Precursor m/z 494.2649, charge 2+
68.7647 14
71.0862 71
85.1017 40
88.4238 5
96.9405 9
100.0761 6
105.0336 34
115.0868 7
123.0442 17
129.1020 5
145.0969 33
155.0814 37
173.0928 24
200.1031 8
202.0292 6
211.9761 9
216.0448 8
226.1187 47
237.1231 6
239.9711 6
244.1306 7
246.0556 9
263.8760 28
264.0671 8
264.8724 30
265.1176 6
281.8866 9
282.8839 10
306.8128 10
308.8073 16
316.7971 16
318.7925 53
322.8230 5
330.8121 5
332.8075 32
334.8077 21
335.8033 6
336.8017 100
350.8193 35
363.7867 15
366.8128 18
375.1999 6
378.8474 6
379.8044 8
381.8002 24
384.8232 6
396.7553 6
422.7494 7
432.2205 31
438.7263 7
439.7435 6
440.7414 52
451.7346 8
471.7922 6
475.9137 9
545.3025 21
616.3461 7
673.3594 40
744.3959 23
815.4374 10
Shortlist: {"ATAAGALGGGNK": "99%"}
Theoretical neutral mass: 986.5145 Da
Error: +0.7 ppm
Bonds covered: 7 of 11
Source protein: Uncharacterized protein (ECC02_001558, A0A7J6YGG4)
Residues: 340-351
Protein's organism: Trypanosoma cruzi
Precursor neutral mass: 986.515 Da
Order taken from the database: A1-T2, G9-K12
What each peak is: 129.1020 [y1-H2O] | 145.0969 [a2] | 155.0814 [b2-H2O] | 173.0928 [b2] | 200.1031 [int AAG] | 226.1187 [b3-H2O] | 244.1306 [b3] | 375.1999 [y4] | 432.2205 [y5] | 545.3025 [y6] | 616.3461 [y7] | 673.3594 [y8] | 744.3959 [y9] | 815.4374 [y10]

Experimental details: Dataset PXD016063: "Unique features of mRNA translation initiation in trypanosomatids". Species listed for the study: Leishmania tarentolae and Trypanosoma cruzi strain CL Brener. enzyme=trypsin. Spectra were acquired on Q Exactive.